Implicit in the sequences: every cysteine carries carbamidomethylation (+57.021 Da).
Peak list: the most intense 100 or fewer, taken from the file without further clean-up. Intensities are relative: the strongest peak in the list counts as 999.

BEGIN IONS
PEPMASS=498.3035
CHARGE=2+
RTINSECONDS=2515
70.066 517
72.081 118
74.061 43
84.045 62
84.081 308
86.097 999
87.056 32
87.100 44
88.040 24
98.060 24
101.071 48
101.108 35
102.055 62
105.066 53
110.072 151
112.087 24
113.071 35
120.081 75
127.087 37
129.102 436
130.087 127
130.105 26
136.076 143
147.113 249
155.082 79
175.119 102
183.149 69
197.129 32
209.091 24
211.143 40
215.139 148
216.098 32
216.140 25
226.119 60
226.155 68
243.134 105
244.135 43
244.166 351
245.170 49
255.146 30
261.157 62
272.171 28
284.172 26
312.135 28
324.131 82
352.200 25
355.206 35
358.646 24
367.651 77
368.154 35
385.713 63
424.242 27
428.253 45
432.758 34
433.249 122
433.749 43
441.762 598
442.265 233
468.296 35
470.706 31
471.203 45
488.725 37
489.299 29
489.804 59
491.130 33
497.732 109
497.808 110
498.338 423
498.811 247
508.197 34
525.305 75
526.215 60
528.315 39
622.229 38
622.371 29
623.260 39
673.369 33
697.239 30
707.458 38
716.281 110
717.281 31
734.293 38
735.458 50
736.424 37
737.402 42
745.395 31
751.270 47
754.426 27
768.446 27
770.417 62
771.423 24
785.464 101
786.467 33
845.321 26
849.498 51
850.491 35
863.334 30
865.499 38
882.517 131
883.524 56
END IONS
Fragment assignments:
* 70.066 = Imm-P
* 74.061 = Imm-T
* 84.081 = Imm-K-NH3
* 86.097 = Imm-L/I
* 87.056 = Imm-N
* 87.100 = Imm-L/I isotope
* 101.108 = Imm-K
* 112.087 = Imm-R-NH3
* 127.087 = internal PG-CO
* 129.102 = y1-H2O
* 130.087 = y1-NH3
* 130.105 = y1-H2O isotope
* 147.113 = y1
* 155.082 = internal PG
* 183.149 = a2
* 211.143 = b2
* 261.157 = y2
* 432.758 = y8-H2O++
* 433.249 = y8-NH3++
* 433.749 = y8-NH3++ isotope
* 441.762 = y8++
* 442.265 = y8++ isotope
* 468.296 = b4
* 489.299 = precursor-H2O++
* 528.315 = y5
* 622.371 = b6
* 707.458 = a7
* 735.458 = b7
* 768.446 = y7-NH3
* 785.464 = y7
* 786.467 = y7 isotope
* 849.498 = b8
* 865.499 = y8-NH3
* 882.517 = y8
* 883.524 = y8 isotope
Leading candidate: LPTRPGLNK (0.98)
Formula: C44H78N14O12
Calculated mass: 994.5924 Da
Precursor mass error: +0.1 ppm
Backbone bonds with an ion: 6 of 8
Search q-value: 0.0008

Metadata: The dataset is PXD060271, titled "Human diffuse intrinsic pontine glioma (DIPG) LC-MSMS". Sample: Homo sapiens. Whole cell lysates pulled down with anti-Flag affinity gel; eluates run on SDS-PAGE, Coomassie-stained, all bands excised and in-gel digested; LC-MS/MS on Q Exactive HF; proteins searched against human UniProt at 1% FDR. The sample: material: cells; extract: anti-Flag immunoprecipitation. Enzyme used for proteolysis: trypsin. Instrument and fragmentation method: Q Exactive HF, HCD.